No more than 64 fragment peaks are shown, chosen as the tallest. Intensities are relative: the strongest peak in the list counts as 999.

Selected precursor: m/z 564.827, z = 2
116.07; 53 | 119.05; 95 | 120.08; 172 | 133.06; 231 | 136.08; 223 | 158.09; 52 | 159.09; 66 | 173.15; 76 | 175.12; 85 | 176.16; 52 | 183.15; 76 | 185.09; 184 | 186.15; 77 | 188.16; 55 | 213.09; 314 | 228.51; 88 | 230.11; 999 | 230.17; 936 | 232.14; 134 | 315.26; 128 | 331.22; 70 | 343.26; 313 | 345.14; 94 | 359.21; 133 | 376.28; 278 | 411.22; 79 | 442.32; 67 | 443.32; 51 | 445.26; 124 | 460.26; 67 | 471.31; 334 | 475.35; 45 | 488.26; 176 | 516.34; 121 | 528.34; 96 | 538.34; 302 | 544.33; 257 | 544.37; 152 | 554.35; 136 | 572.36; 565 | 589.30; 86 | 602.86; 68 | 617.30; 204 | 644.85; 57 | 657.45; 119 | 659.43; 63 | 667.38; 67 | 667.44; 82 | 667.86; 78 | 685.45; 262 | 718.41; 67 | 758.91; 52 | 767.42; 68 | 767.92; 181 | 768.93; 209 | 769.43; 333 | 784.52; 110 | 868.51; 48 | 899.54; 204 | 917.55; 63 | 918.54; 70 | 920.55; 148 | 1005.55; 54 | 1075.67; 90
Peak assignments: 133.06 (y1 +N), 230.11 (y2 +P), 345.14 (y3 +D), 343.26 (b1 +[+229.1629]-L), 471.31 (b2 +Q), 572.36 (b3 +T), 685.45 (b4 +I), 784.52 (b5 +V), 899.54 (b6 +D), 213.09 (y2-NH3), 554.35 (b3-H2O), 667.44 (b4-H2O), 315.26 (a1), 443.32 (a2), 544.37 (a3), 657.45 (a4), 230.17 (intact tag)
Interpretation: [+229.1629]-LQTIVDPN
Confidence: firm
Modifications: a TMT 6/10/11-plex tag on the N-terminus | Monoisotopic mass: 1127.6389 Da | Matched intensity: 49% | Backbone bonds with an ion: 7 of 7 | Taxon: Saccharomyces cerevisiae | Termini: one end was not made by the enzyme | Residues whose order the peaks leave open: none

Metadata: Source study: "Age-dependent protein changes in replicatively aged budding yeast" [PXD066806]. The sample was taken from Saccharomyces cerevisiae. Conditions of this sample: strain: BY4743 (diploid); material: isolated nuclei. Proteolytic enzyme: trypsin. Acquisition was done on Q Exactive.